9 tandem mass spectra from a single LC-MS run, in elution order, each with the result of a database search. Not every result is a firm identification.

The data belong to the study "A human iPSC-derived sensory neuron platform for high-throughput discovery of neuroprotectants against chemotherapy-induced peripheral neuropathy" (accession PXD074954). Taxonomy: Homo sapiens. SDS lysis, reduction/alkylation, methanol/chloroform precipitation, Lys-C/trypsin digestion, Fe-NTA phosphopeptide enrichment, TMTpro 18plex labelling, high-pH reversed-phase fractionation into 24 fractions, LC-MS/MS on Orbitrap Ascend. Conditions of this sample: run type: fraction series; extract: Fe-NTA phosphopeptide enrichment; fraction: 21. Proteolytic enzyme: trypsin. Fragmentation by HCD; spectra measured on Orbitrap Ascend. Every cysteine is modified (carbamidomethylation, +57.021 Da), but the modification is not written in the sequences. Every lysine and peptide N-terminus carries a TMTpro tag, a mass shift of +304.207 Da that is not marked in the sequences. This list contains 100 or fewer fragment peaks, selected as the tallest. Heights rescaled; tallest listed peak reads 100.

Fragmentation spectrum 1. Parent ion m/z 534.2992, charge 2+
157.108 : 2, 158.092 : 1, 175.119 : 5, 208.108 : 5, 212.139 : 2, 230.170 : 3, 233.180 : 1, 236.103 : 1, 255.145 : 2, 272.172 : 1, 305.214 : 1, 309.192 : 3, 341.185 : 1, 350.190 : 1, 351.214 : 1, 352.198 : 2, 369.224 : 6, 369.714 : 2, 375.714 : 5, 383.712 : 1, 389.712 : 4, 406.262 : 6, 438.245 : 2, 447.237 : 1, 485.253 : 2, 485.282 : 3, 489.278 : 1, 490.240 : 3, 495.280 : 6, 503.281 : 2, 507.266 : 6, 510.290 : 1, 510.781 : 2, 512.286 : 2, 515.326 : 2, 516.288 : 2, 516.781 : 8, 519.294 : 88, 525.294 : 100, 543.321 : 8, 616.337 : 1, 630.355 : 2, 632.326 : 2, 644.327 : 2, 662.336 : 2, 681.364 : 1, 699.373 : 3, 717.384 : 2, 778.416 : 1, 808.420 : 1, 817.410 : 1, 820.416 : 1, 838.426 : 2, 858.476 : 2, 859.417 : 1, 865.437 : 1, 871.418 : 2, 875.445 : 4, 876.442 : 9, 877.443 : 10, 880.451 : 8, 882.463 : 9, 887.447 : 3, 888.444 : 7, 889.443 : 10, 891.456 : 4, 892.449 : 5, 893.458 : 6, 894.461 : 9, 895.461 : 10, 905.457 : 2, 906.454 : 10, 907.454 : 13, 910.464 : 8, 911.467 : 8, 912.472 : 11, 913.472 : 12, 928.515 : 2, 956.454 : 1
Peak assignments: y1-H2O (157.108) | y1-NH3 (158.092) | y1 (175.119) | y2-NH3 (255.145) | y2 (272.172) | intact tag (305.214) | b4-H2O²⁺ (341.185) | b4²⁺ (350.190) | y3-H2O (351.214) | y3-NH3 (352.198) | y3 (369.224) | b5-H2O²⁺ (389.712) | b1 (406.262) | y4 (438.245) | y5-H2O (507.266) | a2 (515.326) | p-H2O²⁺ (525.294) | b2 (543.321) | b3 (630.355) | y6-H2O (644.327) | y6 (662.336) | b4-H2O (681.364) | b4 (699.373) | b5-H2O (778.416)
Best candidate: THSS[Dehydrated]PPR
ID confidence: 0.75
Not ruled out: none
Neutral mass: 1066.584 Da

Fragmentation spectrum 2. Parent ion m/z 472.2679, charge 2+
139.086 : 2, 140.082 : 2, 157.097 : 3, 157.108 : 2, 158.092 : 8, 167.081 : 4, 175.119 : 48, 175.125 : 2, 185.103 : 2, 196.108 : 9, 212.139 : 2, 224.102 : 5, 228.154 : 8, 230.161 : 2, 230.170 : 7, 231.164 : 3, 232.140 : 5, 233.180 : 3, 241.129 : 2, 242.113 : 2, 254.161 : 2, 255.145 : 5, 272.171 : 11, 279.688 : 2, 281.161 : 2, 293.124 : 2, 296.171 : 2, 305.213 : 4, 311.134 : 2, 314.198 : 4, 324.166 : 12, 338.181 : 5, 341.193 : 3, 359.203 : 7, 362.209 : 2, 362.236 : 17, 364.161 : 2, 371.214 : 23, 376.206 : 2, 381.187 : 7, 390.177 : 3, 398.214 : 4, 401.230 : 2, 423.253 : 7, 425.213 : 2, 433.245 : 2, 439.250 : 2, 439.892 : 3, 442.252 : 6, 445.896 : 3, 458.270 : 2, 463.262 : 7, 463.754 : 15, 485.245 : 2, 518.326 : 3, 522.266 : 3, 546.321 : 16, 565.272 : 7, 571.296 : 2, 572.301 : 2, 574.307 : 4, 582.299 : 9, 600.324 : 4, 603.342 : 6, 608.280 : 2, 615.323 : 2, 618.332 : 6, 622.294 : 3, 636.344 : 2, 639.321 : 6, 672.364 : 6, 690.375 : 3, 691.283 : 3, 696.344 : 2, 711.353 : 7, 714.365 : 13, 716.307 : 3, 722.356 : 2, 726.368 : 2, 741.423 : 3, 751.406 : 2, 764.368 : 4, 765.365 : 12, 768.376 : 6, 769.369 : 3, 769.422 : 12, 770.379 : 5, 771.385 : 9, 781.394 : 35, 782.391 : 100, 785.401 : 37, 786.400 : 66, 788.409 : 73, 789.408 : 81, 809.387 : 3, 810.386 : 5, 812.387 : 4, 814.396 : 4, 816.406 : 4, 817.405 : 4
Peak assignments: y1-H2O (157.108) | y1-NH3 (158.092) | y1 (175.119) | internal-GS[Dehydrated]P (224.102) | internal-PSG (242.113) | y2-H2O (254.161) | y2-NH3 (255.145) | y2 (272.171) | intact tag (305.213) | internal-PSGS[Dehydrated] (311.134) | y3-NH3 (324.166) | y3 (341.193) | b1 (362.236) | y4-NH3 (381.187) | y4 (398.214) | p-H2O²⁺ (463.262) | p-NH3²⁺ (463.754) | y5 (485.245) | a3 (518.326) | b3 (546.321) | y6-NH3 (565.272) | y6 (582.299) | b4 (603.342) | b5 (672.364) | a6 (741.423) | b6-H2O (751.406) | b6 (769.422)
Best candidate: GPSGS[Dehydrated]PR
ID confidence: 0.90
Not ruled out: none
Calculated monoisotopic mass: 942.5208 Da | Mass error: +0.5 ppm | Neutral mass: 942.521 Da | Order not fixed by the main ion series: none

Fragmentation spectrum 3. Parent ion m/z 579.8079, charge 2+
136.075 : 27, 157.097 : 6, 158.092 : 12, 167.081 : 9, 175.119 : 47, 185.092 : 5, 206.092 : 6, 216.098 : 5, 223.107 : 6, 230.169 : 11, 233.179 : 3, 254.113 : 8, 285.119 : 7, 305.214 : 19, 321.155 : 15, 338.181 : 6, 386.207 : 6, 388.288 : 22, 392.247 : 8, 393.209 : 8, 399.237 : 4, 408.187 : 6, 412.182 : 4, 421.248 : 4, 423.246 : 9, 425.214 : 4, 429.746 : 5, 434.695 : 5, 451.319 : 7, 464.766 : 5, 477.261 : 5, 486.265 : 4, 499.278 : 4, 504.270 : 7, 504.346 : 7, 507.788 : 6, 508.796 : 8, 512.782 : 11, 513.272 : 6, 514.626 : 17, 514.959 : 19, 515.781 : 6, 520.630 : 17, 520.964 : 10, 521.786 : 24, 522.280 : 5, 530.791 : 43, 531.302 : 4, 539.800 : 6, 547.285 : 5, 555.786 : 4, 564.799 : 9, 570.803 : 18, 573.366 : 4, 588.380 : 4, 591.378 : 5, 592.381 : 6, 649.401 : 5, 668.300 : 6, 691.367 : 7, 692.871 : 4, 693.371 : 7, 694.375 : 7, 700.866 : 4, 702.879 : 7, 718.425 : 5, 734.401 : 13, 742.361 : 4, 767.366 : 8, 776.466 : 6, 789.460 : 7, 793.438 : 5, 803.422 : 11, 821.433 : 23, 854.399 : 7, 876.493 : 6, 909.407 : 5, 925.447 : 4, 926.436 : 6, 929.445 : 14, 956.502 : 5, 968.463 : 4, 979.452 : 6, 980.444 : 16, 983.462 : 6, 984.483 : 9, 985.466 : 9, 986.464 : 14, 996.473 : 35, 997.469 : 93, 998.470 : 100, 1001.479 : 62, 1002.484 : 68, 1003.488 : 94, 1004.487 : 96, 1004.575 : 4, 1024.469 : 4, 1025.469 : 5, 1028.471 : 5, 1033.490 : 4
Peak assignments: imm Y (136.075) | y1-NH3 (158.092) | y1 (175.119) | intact tag (305.214) | y2-NH3 (321.155) | y2 (338.181) | b1 (392.247) | y3-NH3 (408.187) | y3 (425.214) | p-H2O²⁺ (570.803) | y6 (668.300) | b5 (734.401) | y7 (767.366) | a6 (793.438) | b6-H2O (803.422) | b6 (821.433)
Best candidate: SVS[Dehydrated]SSSYR
ID confidence: 0.20
Not ruled out: SVSS[Dehydrated]SSYR 0.20; SVSSS[Dehydrated]SYR 0.20
Neutral mass: 1157.601 Da

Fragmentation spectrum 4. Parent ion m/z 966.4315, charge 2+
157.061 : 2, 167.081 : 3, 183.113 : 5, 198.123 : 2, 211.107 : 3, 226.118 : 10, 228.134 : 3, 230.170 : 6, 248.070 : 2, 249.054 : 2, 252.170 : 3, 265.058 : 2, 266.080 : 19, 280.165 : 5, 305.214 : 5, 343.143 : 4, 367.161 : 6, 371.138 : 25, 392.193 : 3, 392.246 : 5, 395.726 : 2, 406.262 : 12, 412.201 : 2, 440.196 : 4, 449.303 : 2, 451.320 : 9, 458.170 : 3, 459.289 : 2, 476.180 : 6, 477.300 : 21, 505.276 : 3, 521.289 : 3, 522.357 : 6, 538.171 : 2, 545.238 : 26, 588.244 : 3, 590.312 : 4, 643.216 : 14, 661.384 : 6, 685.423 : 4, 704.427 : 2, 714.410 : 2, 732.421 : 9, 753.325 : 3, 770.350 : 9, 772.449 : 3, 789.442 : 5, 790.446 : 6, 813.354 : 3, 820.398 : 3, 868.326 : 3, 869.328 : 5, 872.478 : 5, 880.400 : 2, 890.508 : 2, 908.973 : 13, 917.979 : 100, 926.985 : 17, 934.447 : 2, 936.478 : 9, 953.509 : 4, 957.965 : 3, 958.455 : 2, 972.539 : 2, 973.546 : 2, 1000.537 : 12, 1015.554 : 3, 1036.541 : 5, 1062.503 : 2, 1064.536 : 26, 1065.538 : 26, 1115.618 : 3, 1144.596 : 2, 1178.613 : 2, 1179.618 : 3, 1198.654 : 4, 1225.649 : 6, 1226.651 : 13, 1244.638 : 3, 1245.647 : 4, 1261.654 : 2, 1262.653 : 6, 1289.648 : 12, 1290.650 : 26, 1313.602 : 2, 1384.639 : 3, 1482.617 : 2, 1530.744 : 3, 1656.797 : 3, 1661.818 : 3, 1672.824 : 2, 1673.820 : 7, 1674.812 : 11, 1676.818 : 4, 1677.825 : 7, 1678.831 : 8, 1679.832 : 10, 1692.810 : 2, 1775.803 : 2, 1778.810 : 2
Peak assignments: y2-H2O (248.070) | y2 (266.080) | intact tag (305.214) | b1 (406.262) | a2 (449.303) | b2-H2O (459.289) | b2 (477.300) | internal-PS[Phospho]LC (538.171) | y5-H3PO4 (545.238) | internal-PSAGM[Oxidation]Q (588.244) | y5 (643.216) | b4 (661.384) | a5 (704.427) | b5-H2O (714.410) | b5 (732.421) | y7-H3PO4 (770.350) | b6 (789.442) | y7 (868.326) | b7-CH4SO (872.478) | b7 (936.478) | b8-CH4SO (1000.537) | a8 (1036.541) | b8 (1064.536) | b8 iso1 (1065.538) | b10-CH4SO (1225.649) | a10 (1261.654) | b10 (1289.648)
Best candidate: TAPSAGM[Oxidation]QPQPS[Phospho]LCS
ID confidence: 0.98
Not ruled out: none
Calculated monoisotopic mass: 1930.8491 Da | Mass error: -0.3 ppm | Neutral mass: 1930.848 Da | Order not fixed by the main ion series: P3-S4, P9-Q10, P11-L13, C14-S15

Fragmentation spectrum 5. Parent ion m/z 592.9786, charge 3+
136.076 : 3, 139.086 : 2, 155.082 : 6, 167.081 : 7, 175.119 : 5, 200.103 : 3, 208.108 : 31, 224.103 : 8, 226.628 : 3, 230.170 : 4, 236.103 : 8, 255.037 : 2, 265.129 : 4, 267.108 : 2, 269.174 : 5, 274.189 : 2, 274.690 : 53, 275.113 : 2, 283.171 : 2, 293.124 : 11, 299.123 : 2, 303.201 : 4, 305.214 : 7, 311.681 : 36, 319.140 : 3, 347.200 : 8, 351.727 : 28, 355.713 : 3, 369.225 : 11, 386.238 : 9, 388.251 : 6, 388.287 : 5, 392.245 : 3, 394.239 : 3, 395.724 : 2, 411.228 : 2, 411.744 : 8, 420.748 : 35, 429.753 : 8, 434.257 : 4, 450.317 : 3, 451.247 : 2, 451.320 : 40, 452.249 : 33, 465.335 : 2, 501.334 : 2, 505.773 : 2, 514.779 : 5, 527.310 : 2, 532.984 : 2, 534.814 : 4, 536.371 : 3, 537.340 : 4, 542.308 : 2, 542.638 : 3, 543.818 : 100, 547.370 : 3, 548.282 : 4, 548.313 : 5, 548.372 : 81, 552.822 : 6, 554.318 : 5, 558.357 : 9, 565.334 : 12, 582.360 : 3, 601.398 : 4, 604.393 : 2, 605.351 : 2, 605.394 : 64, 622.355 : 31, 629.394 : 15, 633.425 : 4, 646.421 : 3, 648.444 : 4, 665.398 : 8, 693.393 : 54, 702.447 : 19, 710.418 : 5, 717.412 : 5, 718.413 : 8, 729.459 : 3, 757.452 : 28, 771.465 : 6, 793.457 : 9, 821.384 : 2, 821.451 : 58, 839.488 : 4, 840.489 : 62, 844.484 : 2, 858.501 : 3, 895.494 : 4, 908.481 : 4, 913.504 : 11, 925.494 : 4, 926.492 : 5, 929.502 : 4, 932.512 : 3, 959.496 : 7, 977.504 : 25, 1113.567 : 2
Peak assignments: internal-PG (155.082) | internal-AQ (200.103) | internal-SS[Phospho] (255.037) | y2²⁺ (274.690) | y3²⁺ (303.201) | intact tag (305.214) | y4²⁺ (351.727) | y5-H3PO4²⁺ (386.238) | y6-H3PO4²⁺ (429.753) | y1 (451.320) | b1 (452.249) | b2-CH4SO (501.334) | a2 (537.340) | y2 (548.372) | b3-CH4SO (558.357) | b2 (565.334) | y3 (605.394) | b3 (622.355) | b4-CH4SO (629.394) | a4 (665.398) | b4 (693.393) | y4 (702.447) | b5-CH4SO (757.452) | y5-H3PO4 (771.465) | a5 (793.457) | b5 (821.451) | b6-CH4SO (844.484) | y6-H3PO4 (858.501) | b6 (908.481) | b7-H3PO4 (977.504)
Best candidate: M[Oxidation]IGAQSS[Phospho]PGPK
ID confidence: 0.99
Not ruled out: none
Calculated monoisotopic mass: 1775.9138 Da | Mass error: +0.1 ppm | Neutral mass: 1775.914 Da | Order not fixed by the main ion series: none

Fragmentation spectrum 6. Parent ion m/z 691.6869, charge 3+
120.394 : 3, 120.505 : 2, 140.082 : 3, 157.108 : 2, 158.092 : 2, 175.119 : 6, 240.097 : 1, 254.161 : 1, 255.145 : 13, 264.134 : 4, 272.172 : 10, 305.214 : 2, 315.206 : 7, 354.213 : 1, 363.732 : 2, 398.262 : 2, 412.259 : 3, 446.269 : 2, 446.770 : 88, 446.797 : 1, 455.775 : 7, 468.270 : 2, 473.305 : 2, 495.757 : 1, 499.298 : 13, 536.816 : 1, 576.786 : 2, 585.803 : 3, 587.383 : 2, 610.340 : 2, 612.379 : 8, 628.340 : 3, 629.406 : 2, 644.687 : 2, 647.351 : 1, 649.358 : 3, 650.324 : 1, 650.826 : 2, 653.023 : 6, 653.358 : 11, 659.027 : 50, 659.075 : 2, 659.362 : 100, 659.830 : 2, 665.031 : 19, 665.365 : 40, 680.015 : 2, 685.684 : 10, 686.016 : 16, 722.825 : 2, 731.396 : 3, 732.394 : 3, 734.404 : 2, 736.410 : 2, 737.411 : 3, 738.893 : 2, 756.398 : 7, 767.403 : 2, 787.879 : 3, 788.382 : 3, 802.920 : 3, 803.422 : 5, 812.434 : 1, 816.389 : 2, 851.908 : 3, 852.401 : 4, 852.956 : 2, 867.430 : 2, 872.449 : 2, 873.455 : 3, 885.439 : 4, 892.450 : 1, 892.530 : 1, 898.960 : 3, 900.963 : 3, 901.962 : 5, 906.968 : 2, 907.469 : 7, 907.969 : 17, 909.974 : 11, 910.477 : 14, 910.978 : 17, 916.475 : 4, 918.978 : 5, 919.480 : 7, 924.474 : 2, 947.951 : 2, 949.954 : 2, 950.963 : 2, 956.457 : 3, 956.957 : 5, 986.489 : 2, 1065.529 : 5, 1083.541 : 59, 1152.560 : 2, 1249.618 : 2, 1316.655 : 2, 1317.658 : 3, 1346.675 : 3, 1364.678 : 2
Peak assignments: y1-H2O (157.108) | y1-NH3 (158.092) | y1 (175.119) | y2-H2O (254.161) | y2-NH3 (255.145) | y2 (272.172) | intact tag (305.214) | b3²⁺ (315.206) | y3-NH3 (354.213) | b4²⁺ (363.732) | b5²⁺ (412.259) | b6-H3PO4²⁺ (446.770) | b2 (473.305) | b6²⁺ (495.757) | y5 (499.298) | y11-H3PO4²⁺ (576.786) | b8-H2O²⁺ (585.803) | b3-NH3 (612.379) | y6 (628.340) | b3 (629.406) | b9-H2O²⁺ (650.324) | p-H3PO4³⁺ (659.027) | p-H3PO4³⁺ iso1 (659.362) | p-H2O³⁺ (685.684) | p-NH3³⁺ (686.016) | y13²⁺ (722.825) | b11-H3PO4²⁺ (738.893) | y7 (756.398) | b12-H3PO4²⁺ (767.403) | b11²⁺ (787.879) | b11²⁺ iso1 (788.382) | b13-H3PO4²⁺ (802.920) | b13-H3PO4²⁺ iso1 (803.422) | b12²⁺ (816.389) | b13²⁺ (851.908) | y8-H2O (867.430) | y8 (885.439) | b6-H3PO4 (892.530) | y9 (986.489) | y10-H2O (1065.529) | y10 (1083.541) | y11-H3PO4 (1152.560) | y12-H3PO4 (1249.618) | b9 (1317.658) | y13-H3PO4 (1346.675)
Best candidate: PARPPS[Phospho]PTEQEGAVPR
ID confidence: 0.99
Not ruled out: none
Calculated monoisotopic mass: 2072.0377 Da | Mass error: +0.6 ppm | Neutral mass: 2072.039 Da | Order not fixed by the main ion series: P1-A2

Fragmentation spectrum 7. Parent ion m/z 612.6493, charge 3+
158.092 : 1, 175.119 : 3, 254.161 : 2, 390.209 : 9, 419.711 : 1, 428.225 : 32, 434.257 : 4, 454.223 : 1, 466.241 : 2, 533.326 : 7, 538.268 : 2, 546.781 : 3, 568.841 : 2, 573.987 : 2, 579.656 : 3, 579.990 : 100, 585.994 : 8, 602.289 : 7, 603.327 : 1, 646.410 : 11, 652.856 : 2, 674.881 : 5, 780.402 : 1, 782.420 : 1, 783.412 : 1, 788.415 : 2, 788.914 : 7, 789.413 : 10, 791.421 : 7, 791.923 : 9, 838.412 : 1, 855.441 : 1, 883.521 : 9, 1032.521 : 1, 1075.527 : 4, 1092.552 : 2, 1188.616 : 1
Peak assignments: y1-NH3 (158.092) | y1 (175.119) | internal-PR (254.161) | y3 (390.209) | y7-NH3²⁺ (419.711) | y7²⁺ (428.225) | b1 (434.257) | internal-PRPD (466.241) | b2 (533.326) | y10-H3PO4²⁺ (546.781) | b8-H3PO4²⁺ (568.841) | p-H3PO4³⁺ (579.990) | y5 (602.289) | y11-H3PO4²⁺ (603.327) | b3 (646.410) | y12-H3PO4²⁺ (652.856) | b10-H3PO4²⁺ (674.881) | b12-H3PO4²⁺ (782.420) | y7-NH3 (838.412) | y7 (855.441) | b6-H3PO4 (883.521) | y10-H3PO4 (1092.552)
Best candidate: EVLPAS[Phospho]PRPDQSR
ID confidence: 0.99
Not ruled out: none
Calculated monoisotopic mass: 1834.9263 Da | Mass error: -0.1 ppm | Neutral mass: 1834.926 Da | Order not fixed by the main ion series: P4-S6, P7-R8, P9-D10, Q11-S12

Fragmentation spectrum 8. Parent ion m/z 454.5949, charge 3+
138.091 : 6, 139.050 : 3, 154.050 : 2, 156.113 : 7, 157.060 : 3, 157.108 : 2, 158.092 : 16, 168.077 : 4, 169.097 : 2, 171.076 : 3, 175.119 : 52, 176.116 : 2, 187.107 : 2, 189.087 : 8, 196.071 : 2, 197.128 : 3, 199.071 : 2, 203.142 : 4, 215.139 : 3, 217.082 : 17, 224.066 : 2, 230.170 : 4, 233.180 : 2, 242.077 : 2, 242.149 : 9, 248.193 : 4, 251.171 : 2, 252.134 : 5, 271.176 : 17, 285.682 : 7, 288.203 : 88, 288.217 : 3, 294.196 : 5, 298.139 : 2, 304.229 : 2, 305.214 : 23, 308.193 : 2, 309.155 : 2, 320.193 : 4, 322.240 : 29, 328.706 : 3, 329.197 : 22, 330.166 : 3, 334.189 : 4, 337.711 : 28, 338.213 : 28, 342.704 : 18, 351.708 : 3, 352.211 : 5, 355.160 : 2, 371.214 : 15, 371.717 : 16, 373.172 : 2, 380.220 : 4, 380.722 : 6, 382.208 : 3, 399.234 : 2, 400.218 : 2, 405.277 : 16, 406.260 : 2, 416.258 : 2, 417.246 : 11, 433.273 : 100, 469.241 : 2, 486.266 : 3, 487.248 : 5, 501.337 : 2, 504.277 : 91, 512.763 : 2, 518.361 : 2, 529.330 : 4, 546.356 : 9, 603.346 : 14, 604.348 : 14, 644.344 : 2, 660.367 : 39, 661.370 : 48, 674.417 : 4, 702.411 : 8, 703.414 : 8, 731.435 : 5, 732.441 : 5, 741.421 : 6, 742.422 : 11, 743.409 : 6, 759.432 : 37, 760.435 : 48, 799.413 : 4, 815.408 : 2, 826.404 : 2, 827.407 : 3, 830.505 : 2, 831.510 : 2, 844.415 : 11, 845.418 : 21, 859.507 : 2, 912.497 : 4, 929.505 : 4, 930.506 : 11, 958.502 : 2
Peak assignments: internal-S[Dehydrated]S-H2O (139.050) | internal-S[Dehydrated]S (157.060) | y1-H2O (157.108) | y1-NH3 (158.092) | internal-VS-H2O (169.097) | y1 (175.119) | internal-VS (187.107) | internal-SE-CO (189.087) | internal-SE-H2O (199.071) | internal-SE (217.082) | y2-NH3 (271.176) | y2 (288.203) | intact tag (305.214) | internal-SEI (330.166) | internal-GVSE (373.172) | y3-H2O (399.234) | y3-NH3 (400.218) | a1 (405.277) | y3 (417.246) | b1 (433.273) | y4-H2O (486.266) | y4-NH3 (487.248) | y4 (504.277) | a2 (518.361) | b2-NH3 (529.330) | b2 (546.356) | y5 (603.346) | y6 (660.367) | a4 (674.417) | b4 (702.411) | a5 (731.435) | b5-H2O (741.421) | b5 (759.432) | y9 (929.505)
Best candidate: QLS[Dehydrated]SGVSEIR
ID confidence: 0.70
Not ruled out: QLSS[Dehydrated]GVSEIR 0.20
Neutral mass: 1360.763 Da

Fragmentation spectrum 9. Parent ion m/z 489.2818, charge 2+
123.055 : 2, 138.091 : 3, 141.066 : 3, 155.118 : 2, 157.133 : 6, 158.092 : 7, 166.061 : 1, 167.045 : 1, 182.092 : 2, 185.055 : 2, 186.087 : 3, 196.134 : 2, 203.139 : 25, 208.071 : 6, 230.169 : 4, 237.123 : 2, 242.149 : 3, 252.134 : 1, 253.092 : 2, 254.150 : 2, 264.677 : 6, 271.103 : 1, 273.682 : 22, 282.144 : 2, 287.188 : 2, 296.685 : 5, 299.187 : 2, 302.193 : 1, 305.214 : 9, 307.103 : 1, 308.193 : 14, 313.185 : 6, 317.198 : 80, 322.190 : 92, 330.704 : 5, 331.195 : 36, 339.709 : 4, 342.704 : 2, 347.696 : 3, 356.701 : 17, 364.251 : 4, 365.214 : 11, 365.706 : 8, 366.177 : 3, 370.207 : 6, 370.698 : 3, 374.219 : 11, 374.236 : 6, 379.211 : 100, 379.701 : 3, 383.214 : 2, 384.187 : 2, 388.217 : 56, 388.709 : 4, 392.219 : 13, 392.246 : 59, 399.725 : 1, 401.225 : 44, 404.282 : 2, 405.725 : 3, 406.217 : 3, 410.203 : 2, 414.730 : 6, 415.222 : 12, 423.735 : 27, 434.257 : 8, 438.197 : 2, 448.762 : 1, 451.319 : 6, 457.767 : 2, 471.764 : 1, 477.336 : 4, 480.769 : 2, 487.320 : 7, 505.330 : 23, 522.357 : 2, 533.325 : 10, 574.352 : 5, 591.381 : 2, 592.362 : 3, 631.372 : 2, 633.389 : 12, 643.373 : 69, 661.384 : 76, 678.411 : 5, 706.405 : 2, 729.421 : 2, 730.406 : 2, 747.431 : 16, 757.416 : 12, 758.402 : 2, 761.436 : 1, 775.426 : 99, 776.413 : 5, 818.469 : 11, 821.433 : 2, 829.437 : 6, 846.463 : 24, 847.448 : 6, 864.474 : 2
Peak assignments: y2 (203.139) | internal-SS[Dehydrated]N-H2O (253.092) | internal-SS[Dehydrated]N (271.103) | intact tag (305.214) | a1 (364.251) | internal-ISS[Dehydrated]N (384.187) | b1 (392.246) | a2 (477.336) | p-NH3²⁺ (480.769) | b2-H2O (487.320) | b2 (505.330) | b3-H2O (574.352) | b3 (592.362) | a4 (633.389) | b4-H2O (643.373) | b4 (661.384) | a5 (747.431) | b5-H2O (757.416) | b5-NH3 (758.402) | b5 (775.426) | a6 (818.469) | b6-NH3 (829.437) | b6 (846.463)
Best candidate: SISS[Dehydrated]NAL
ID confidence: 0.90
Not ruled out: none
Calculated monoisotopic mass: 976.5514 Da | Mass error: -2.4 ppm | Neutral mass: 976.549 Da | Order not fixed by the main ion series: none